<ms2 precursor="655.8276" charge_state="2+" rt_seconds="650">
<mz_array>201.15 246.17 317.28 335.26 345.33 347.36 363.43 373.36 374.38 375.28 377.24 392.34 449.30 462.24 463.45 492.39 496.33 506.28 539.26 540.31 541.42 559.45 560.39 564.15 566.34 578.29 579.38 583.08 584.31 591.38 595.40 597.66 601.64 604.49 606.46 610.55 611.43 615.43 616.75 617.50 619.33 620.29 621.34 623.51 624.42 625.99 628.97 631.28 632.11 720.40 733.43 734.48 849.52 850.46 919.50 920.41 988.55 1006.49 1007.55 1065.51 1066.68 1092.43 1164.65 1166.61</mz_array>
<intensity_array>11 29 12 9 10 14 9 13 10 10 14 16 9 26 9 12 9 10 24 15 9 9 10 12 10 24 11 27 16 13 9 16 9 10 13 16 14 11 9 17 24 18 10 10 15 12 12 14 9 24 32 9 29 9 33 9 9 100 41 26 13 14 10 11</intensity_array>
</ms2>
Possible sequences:
  [+304.2054]-SGEAAESEAR (99%)
Chemical formula: C45[13C]7H87N16[15N]O22 | Precursor mass error: -0.8 ppm | Matched intensity: 33% | Cleavages seen: 6 of 9 | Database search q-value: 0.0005 | Observed mass: 1309.641 Da
Peak annotations: 246.17 (y(2)), 392.34 (b(1)), 449.30 (b(2)), 462.24 (y(4)), 560.39 (b(3)-H2O), 578.29 (b(3)), 579.38 (b(3) 13C), 591.38 (y(5)), 631.28 (b(4)-H2O), 720.40 (b(5)), 733.43 (y(7)), 734.48 (y(7) 13C), 849.52 (b(6)), 850.46 (b(6) 13C), 919.50 (y(9)), 920.41 (y(9) 13C), 1065.51 (b(8)), 1066.68 (b(8) 13C)

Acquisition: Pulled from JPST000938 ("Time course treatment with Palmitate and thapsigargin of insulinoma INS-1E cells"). Taxon: Rattus rattus. Sample conditions: material: INS-1E insulinoma cells; strain: INS-1E. Enzyme used for proteolysis: trypsin. The fragmentation method was CID, and the measurements were made on LTQ Orbitrap Velos. MS2 resolution: low (0.5 m/z tolerance).